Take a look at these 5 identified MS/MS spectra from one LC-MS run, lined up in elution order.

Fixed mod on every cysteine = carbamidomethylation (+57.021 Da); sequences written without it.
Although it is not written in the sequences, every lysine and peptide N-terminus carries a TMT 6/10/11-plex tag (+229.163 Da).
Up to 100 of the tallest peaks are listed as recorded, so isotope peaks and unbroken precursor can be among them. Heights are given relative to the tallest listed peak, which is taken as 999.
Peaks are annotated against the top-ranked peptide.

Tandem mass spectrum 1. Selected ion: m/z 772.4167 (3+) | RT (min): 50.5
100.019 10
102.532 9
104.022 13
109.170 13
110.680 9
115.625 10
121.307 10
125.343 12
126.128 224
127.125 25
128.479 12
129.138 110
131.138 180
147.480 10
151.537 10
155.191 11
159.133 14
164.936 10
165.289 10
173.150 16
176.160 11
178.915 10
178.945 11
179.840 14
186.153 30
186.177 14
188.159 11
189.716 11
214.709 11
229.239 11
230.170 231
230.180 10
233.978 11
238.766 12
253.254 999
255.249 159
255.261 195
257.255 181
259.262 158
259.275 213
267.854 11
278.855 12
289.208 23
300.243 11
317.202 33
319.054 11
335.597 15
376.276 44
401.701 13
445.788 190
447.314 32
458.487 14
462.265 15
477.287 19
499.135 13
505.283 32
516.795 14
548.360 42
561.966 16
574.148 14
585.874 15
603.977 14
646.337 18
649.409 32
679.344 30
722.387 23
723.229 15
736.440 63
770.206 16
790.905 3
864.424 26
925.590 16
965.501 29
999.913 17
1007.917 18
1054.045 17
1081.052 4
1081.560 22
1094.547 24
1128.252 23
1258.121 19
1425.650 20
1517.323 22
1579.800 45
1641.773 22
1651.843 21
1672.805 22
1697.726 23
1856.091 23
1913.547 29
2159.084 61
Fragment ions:
y1 376.276
y2 447.314
y3 548.360
y4 649.409
y5 736.440
y7 965.501
y8 1094.547
b1 317.202
b3 505.283
b5 679.344
b7 864.424
b11 1579.800
a1 289.208
a3 477.287
intact tag 230.170
tag reporter 126.128
tag reporter 127.125
tag reporter 129.138
tag reporter 131.138
Possible peptides:
- STSSSANKENDSTTAK (confidence 0.90)
Error: +2.7 ppm | Protein match: Structural maintenance of chromosomes protein (MGAL_10B034073, A0A8B6DBH7) | Residues the ladder does not order: T2-S3, A6-N7, N10-D11

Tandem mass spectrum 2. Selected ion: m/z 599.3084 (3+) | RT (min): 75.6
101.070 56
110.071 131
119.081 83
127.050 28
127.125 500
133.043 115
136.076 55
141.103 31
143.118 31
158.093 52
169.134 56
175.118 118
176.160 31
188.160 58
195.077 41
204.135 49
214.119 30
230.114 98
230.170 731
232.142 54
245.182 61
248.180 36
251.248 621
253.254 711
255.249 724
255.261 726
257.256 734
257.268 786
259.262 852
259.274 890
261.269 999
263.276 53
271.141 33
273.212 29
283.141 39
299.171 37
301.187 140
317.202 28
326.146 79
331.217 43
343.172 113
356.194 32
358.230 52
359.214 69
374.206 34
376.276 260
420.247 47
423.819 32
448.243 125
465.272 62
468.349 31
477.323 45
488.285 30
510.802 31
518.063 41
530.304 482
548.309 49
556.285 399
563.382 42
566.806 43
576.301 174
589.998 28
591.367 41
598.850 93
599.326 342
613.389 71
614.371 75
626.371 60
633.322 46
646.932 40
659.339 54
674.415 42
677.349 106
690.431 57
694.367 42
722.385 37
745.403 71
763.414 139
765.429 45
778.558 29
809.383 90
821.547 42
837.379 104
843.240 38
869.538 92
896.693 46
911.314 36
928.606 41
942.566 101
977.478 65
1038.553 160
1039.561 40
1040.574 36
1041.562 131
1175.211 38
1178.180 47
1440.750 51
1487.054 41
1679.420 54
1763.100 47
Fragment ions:
y1 376.276
y2 477.323
y3 591.367
y5 763.414
b1 317.202
b2 448.243
b3 576.301
b4 677.349
b5 837.379
y5-H2O 745.403
b4-H2O 659.339
a2 420.247
a3 548.309
a5 809.383
immonium Q 101.070
immonium C(cam) 133.043
intact tag 230.170
tag reporter 127.125
Possible peptides:
- SMQTCPVGDNTK (confidence 0.90)
Error: +1.3 ppm | Protein match: Lysosomal-associated transmembrane protein (MGAL_10B015531, A0A8B6EY18) | Residues the ladder does not order: P6-V7, G8-D9

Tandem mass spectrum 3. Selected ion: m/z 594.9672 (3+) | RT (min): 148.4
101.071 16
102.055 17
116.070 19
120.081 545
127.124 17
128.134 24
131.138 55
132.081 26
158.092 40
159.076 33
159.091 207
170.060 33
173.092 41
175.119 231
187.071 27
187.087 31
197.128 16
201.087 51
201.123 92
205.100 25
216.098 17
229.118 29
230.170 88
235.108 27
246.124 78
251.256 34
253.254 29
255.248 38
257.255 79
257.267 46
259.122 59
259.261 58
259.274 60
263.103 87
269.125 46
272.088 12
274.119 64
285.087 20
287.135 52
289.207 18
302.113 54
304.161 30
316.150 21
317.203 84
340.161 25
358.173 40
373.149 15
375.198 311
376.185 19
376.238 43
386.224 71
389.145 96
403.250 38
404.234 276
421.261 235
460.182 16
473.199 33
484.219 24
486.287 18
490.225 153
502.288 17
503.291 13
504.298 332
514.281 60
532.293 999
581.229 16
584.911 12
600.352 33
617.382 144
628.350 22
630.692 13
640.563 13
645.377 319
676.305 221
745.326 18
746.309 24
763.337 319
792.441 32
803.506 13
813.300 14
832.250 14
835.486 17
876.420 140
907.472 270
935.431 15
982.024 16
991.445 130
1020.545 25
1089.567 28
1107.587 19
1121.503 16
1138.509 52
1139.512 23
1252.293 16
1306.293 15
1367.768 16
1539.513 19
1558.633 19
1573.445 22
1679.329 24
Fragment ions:
y1 175.119
y2 304.161
y3 375.198
y4 490.225
y5 676.305
y6 763.337
y7 876.420
y8 991.445
y9 1138.509
b1 317.203
b2 404.234
b3 532.293
b4 645.377
b5 792.441
b6 907.472
b8 1107.587
y1-NH3 158.092
y2-NH3 287.135
y3-NH3 358.173
y4-NH3 473.199
y6-H2O 745.326
y6-NH3 746.309
b2-H2O 386.224
b3-H2O 514.281
b4-NH3 628.350
b8-H2O 1089.567
a1 289.207
a2 376.238
a3 504.298
a4 617.382
internal-DA-CO 159.076
internal-AE-CO 173.092
internal-DA 187.071
internal-AE 201.087
internal-LS 201.123
internal-SQ 216.098
internal-DL 229.118
internal-FD-CO 235.108
internal-SW-CO 246.124
internal-FD 263.103
internal-SW 274.119
internal-WD 302.113
internal-DLS 316.150
internal-WDA 373.149
internal-IFD 376.185
internal-SWD 389.145
internal-SWDA 460.182
immonium Q 101.071
immonium E 102.055
immonium F 120.081
immonium W 159.091
intact tag 230.170
tag reporter 127.124
tag reporter 128.134
tag reporter 131.138
y9 iso1 1139.512
Possible peptides:
- SSQIFDLSWDAER (confidence 0.99)
Error: +0.6 ppm | Residues the ladder does not order: none

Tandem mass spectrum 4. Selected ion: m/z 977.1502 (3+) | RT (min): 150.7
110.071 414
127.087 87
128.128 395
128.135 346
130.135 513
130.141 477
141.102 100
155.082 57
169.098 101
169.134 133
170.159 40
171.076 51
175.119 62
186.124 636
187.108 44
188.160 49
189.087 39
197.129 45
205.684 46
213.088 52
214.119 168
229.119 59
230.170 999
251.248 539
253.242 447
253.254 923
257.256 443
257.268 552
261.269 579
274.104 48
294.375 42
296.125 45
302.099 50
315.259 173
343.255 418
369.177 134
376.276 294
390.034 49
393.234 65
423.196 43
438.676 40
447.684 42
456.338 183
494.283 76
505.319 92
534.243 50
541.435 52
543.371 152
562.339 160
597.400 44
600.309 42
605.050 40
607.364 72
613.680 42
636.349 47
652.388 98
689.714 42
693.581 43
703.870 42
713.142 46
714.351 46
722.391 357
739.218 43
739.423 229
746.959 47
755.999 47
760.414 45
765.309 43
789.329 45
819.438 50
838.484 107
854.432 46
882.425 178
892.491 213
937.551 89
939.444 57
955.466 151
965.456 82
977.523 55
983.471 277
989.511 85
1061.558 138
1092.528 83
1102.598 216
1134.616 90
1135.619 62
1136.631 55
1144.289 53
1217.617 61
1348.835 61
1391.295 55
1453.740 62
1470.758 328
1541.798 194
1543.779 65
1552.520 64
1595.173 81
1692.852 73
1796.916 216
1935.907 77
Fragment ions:
y1 376.276
y2 505.319
y3 652.388
y4 739.423
y5 838.484
y6 937.551
y8++ 600.309
b1 393.234
b2 494.283
b3 607.364
b4 722.391
b5 882.425
b6 983.471
b14++ 939.444
y8-CH4SO 1135.619
b6-H2O 965.456
b10-H2O++ 714.351
a5 854.432
immonium H 110.071
intact tag 230.170
tag reporter 128.128
tag reporter 128.135
tag reporter 130.135
tag reporter 130.141
y8-CH4SO iso1 1136.631
Possible peptides:
- YTIDCTHPVEDGIM[Oxidation]DVVSFEK (confidence 0.99)
Error: -0.1 ppm | Protein match: Large ribosomal subunit protein eL22 (MGAL_10B090182, A0A8B6F9E7) | Residues the ladder does not order: H7-I13

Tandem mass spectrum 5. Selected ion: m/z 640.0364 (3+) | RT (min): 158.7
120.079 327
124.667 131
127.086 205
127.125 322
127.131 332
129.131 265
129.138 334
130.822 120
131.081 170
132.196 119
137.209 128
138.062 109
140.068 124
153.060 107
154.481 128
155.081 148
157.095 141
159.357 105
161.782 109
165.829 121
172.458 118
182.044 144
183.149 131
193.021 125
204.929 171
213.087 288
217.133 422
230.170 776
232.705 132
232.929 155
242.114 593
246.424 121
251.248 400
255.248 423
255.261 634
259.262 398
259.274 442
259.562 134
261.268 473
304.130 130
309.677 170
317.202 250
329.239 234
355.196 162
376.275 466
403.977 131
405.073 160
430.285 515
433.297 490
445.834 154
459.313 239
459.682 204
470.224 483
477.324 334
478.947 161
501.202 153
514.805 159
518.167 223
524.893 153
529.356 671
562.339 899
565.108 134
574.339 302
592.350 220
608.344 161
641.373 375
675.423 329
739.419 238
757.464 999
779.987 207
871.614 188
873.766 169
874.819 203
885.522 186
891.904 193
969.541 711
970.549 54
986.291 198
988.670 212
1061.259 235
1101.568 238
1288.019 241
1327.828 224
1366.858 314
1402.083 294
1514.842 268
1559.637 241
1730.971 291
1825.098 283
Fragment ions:
y1 376.275
y2 477.324
y3 592.350
y4 739.419
b1 317.202
b2 430.285
b3 529.356
b5 757.464
b7 969.541
y2-H2O 459.313
y3-H2O 574.339
immonium F 120.079
intact tag 230.170
tag reporter 127.125
tag reporter 127.131
tag reporter 129.131
tag reporter 129.138
b7 iso1 970.549
Possible peptides:
- SIVIDPDIPFDTK (confidence 0.99)
Error: +0.5 ppm | Residues the ladder does not order: I4-D5, P6-D7, I8-P9

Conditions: Source species: Mytilus galloprovincialis. Experimental condition: material: oocytes; multiplexed conditions: seawater control, DMSO 1.5 M, ethylene glycol 1.5 M, each cryoprotectant with flash freezing or monitored slow freezing; fraction: 4. Proteins were proteolysed with trypsin. Instrument used: LTQ Orbitrap Elite.